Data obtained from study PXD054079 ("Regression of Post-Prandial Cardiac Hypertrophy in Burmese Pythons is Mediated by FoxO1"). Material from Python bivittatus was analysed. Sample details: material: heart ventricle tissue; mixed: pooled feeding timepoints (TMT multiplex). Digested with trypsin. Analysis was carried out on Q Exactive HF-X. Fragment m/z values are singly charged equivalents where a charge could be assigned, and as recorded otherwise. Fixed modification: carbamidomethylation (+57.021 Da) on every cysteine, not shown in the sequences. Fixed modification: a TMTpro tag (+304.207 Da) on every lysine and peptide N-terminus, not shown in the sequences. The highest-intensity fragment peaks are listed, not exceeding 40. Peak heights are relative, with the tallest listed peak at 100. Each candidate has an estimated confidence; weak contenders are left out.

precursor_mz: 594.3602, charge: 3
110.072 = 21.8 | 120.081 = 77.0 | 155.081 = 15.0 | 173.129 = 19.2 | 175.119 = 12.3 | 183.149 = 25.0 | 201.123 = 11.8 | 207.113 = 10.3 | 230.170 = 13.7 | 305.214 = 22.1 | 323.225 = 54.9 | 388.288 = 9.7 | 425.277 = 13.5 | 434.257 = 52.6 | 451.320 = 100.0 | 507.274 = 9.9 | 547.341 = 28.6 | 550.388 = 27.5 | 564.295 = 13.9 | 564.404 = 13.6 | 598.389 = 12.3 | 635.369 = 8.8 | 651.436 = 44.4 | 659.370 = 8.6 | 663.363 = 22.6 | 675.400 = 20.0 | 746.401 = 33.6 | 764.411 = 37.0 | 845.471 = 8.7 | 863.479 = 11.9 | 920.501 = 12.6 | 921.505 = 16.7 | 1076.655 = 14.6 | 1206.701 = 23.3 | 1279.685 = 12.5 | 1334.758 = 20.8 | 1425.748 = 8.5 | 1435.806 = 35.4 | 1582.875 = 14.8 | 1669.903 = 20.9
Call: SDGVTVGPITVK
Estimated confidence: 99%
Formula: C67[13C]14H139N15[15N]4O24 | Matched intensity: 38% | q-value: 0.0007 | Protein: Titin (TTN, A0A9F5I8Y1) | Protein positions: 26836-26847 | Taxon: Python bivittatus | Residues the ladder does not order: S1-D2, P8-I9
Annotated peaks:
451.320 y1
550.388 y2
651.436 y3
507.274 b2
564.295 b3
663.363 b4
764.411 b5
863.479 b6
920.501 b7
746.401 b5-18
845.471 b6-18
635.369 a4
305.214 intact tag